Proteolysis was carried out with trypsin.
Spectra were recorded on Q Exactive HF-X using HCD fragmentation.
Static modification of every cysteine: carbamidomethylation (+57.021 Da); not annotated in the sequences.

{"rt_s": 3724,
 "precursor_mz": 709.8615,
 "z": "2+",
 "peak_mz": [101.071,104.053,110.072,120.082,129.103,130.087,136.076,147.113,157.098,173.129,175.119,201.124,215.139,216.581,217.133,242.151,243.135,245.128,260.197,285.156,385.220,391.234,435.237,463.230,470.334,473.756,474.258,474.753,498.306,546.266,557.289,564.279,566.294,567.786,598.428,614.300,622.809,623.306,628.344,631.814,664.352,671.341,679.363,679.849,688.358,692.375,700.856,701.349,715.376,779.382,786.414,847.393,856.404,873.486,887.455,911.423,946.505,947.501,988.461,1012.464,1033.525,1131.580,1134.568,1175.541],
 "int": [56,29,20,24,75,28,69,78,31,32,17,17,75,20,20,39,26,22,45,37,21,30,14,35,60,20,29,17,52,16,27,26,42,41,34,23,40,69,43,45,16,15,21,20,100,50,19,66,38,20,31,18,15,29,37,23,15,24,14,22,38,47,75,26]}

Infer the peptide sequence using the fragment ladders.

From precursor m/z 709.8615 and charge 2+, the neutral mass comes to 1417.708 Da.

y series, read from the C-terminus, starting from water plus a proton (19.018):
y1 147.113: +128.095 = K
y2 260.197: +113.084 = L/I
y4 470.334: +210.137 = a mass that would fit L/I + P
y5 598.428: +128.094 = K
y7 873.486: +275.058 = a mass that would fit C(+57.02) + D
y8 1033.525: +160.039 = C(+57.02)
y9 1134.568: +101.043 = T
Mass difference, last y ion to MH+: 284.15 = a mass that would fit Q + R

b fragments, read from the N-terminus, starting with one proton (1.007):
b ion 157.098: +156.091 = a mass that would fit R, or G + V
b ion 285.156: +128.058 = Q

What the steps support is [156.091]QTC[275.058]K[210.137]LK; they leave the rest open. Any L could be I.

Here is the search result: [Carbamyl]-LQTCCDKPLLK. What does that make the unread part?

The gap of 156.091 is [Carbamyl]-L, calculated 156.090.
The gap of 275.058 is C[Carbamidomethyl]D, calculated 275.058.
The gap of 210.137 is PL, calculated 210.137.
The peptide's calculated mass is 1417.706 Da.

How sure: 90%
Explained peaks:
  101.07 Imm-Q
  129.10 a1
  130.09 y1-NH3
  147.11 y1
  157.10 b1
  260.20 y2
  285.16 b2
  470.33 y4
  567.79 y9++
  598.43 y5
  622.81 y10-H2O++
  623.31 y10-NH3++
  631.81 y10++
  700.86 p-H2O++
  701.35 p-NH3++
  873.49 y7
  1033.53 y8
  1134.57 y9